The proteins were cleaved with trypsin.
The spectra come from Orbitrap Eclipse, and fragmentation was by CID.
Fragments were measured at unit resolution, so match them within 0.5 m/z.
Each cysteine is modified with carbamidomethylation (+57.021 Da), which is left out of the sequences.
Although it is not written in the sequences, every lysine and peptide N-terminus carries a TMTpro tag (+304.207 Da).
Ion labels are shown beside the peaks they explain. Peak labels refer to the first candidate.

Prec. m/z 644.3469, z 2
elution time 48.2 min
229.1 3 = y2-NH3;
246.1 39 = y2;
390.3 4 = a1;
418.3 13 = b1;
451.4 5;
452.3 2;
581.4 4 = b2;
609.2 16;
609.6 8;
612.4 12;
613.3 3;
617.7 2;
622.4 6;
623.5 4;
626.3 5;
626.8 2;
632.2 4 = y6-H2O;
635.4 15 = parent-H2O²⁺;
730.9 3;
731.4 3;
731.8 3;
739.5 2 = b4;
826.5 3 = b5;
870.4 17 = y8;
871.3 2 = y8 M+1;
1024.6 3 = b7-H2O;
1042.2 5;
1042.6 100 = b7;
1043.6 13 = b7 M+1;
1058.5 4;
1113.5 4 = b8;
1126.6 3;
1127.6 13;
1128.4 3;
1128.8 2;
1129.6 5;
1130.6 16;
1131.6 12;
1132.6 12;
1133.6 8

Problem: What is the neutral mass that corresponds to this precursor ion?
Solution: It comes to 1286.679 Da, via (m/z − 1.00728) × 2.

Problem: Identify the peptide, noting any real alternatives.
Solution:
#1 IYGTSTDAR | 99%

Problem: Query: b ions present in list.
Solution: b1, b2, b4, b5, b7 and b8.

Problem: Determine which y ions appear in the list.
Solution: y2 and y8.

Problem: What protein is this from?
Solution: Putative membrane protein (KY5_6123c, A0A291QHF5), residues 87 to 95.